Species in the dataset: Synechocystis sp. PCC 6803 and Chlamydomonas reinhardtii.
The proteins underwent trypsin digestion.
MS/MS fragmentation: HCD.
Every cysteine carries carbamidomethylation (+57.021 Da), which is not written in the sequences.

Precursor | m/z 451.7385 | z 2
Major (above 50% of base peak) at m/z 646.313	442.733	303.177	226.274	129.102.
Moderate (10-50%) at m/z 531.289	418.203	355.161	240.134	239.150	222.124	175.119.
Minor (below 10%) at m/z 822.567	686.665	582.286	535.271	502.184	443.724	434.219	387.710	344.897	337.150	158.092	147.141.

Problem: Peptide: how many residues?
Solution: The peptide has 8 residues.

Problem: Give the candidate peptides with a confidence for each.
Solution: QKDLDAGR, firm, 99%

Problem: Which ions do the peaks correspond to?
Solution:
- 646.31: y6
- 442.73: precursor-18^2
- 303.18: y3
- 418.20: y4
- 531.29: y5
- 355.16: b3-17
- 240.13: b2-17
- 239.15: b2-18
- 175.12: y1
- 387.71: y7^2
- 158.09: y1-17
- 582.29: b5-18